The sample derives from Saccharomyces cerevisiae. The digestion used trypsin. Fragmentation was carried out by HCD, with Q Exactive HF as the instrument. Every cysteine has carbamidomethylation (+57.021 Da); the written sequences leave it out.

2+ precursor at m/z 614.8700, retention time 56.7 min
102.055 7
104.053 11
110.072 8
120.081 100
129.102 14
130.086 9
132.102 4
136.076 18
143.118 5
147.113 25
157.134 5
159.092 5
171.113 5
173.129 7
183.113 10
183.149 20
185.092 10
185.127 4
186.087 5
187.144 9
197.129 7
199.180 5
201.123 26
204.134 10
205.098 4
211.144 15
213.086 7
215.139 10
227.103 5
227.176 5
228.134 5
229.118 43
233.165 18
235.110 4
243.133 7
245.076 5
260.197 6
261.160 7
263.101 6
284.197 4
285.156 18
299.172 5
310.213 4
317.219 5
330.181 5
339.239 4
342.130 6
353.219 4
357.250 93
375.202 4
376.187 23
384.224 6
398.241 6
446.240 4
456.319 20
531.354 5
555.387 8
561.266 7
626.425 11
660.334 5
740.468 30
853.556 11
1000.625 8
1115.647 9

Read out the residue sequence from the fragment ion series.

Since the precursor at m/z 614.8700 has charge 2+, its neutral mass is 1227.725 Da.

y ions read from the C-terminal end; the starting point is water plus a proton (19.018):
y1 147.113: +128.095 = K
y2 260.197: +113.084 = L/I
y3 357.250: +97.053 = P
y4 456.319: +99.069 = V
y5 555.387: +99.068 = V
y6 626.425: +71.038 = A
y7 740.468: +114.043 = N
y8 853.556: +113.088 = L/I
y9 1000.625: +147.069 = F
y10 1115.647: +115.022 = D
What remains between the final y ion and the whole peptide (MH+)? 113.09 = L/I

From a start of one proton (1.007), the b ions read from the N-terminal end:
b2 229.118: +228.111 = a gap that fits D + L/I, or E + V, or M + P (order open)
b3 376.187: +147.069 = F

We match the spectrum to IDFLNAVVPIK, calculated mass 1227.723 Da. The masses do not tell L from I, so that choice is not read from the ladders.

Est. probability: 99%
Annotation: 120.081 -> imm F; 129.102 -> y(1)-H2O; 130.086 -> y(1)-NH3; 143.118 -> internal AV-CO; 147.113 -> y(1); 171.113 -> internal AV; 183.149 -> internal PI-CO; 186.087 -> internal NA; 197.129 -> internal VP; 201.123 -> a(2); 211.144 -> internal PI; 228.134 -> internal LN; 229.118 -> b(2); 233.165 -> internal FL-CO; 235.110 -> internal DF-CO; 260.197 -> y(2); 261.160 -> internal FL; 263.101 -> internal DF; 285.156 -> internal NAV; 299.172 -> internal LNA; 310.213 -> internal VPI; 339.239 -> y(3)-H2O; 357.250 -> y(3); 375.202 -> internal FLN; 376.187 -> b(3); 384.224 -> internal NAVV; 398.241 -> internal LNAV; 446.240 -> internal FLNA; 456.319 -> y(4); 555.387 -> y(5); 626.425 -> y(6); 740.468 -> y(7); 853.556 -> y(8); 1000.625 -> y(9); 1115.647 -> y(10)